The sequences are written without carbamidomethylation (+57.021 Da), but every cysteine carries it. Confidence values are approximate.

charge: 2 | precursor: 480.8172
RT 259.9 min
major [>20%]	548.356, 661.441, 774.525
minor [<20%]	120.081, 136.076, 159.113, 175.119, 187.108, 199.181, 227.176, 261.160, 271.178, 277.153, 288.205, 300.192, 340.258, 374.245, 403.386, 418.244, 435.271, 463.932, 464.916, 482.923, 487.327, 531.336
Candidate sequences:
1. SVLLLFLR, 0.99
Mods: none
Chemical formula: C47H81N11O10
Calculated monoisotopic mass: 959.6168 Da
Precursor mass error: +3.2 ppm
Backbone bonds with an ion: 6 of 7
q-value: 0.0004
Organism: Toxoplasma gondii
Observed mass: 959.620 Da
Order taken from the database: S1-V2
Fragment annotation:
175.119: y1 +R
288.205: y2 +L
435.271: y3 +F
548.356: y4 +L
661.441: y5 +L
774.525: y6 +L
187.108: b2 +SV
300.192: b3 +L
271.178: y2-NH3
418.244: y3-NH3
159.113: a2
199.181: internal LL-CO
227.176: internal LL
261.160: internal LF
340.258: internal LLL
374.245: internal LLF
487.327: internal LLLF
120.081: imm(F)

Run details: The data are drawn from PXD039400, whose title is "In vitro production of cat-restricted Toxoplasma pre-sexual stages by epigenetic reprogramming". Species in the dataset: Homo sapiens and Toxoplasma gondii RH. Recorded for this sample: strain: RH AP2XII-1 mAID / AP2XI-2 mAID; material: infected human foreskin fibroblast cells; genotype: AP2XII-1 and AP2XI-2 conditional double knockdown (auxin-inducible degron); treatment: indole-3-acetic acid (AP2 depletion); time: 48 h; medium: DMEM with 10% fetal bovine serum. Digestion enzyme: trypsin. Measurements were performed with Q Exactive HF as the instrument.